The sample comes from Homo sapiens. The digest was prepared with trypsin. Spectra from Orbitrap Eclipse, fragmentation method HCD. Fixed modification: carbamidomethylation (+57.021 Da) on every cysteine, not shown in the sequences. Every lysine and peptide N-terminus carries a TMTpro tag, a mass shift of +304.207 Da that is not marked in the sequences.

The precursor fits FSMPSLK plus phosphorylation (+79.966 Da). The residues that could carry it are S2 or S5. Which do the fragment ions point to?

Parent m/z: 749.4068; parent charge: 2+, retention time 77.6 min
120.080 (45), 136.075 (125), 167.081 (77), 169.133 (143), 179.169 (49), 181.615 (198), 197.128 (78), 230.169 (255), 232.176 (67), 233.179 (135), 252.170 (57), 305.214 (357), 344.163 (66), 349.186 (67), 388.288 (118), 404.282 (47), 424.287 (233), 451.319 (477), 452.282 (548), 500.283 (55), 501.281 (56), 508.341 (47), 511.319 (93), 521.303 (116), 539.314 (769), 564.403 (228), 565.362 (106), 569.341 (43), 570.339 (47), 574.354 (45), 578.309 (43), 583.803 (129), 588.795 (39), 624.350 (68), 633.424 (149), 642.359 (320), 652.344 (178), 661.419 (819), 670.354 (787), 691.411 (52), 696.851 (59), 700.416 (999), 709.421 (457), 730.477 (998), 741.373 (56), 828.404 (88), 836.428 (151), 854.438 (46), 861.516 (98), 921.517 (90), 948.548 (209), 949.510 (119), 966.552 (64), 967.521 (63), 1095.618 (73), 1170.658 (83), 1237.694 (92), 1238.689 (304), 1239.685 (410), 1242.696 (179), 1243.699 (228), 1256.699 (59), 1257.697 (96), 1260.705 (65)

Site: S5. Peptide: FSMPS(+79.97)LK. b2 at 539.314 and b3 at 670.354 can be explained by S5 but not by S2.

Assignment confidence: 0.99
Fragment matches:
  120.080 immonium F
  305.214 intact tag
  424.287 a1
  451.319 y1
  452.282 b1
  511.319 a2
  521.303 b2-H2O
  539.314 b2
  564.403 y2
  633.424 y3-H3PO4
  642.359 a3
  652.344 b3-H2O
  670.354 b3
  700.416 parent-H3PO4++
  730.477 y4-H3PO4
  836.428 b5-H3PO4
  861.516 y5-H3PO4
  948.548 y6-H3PO4
  949.510 b6-H3PO4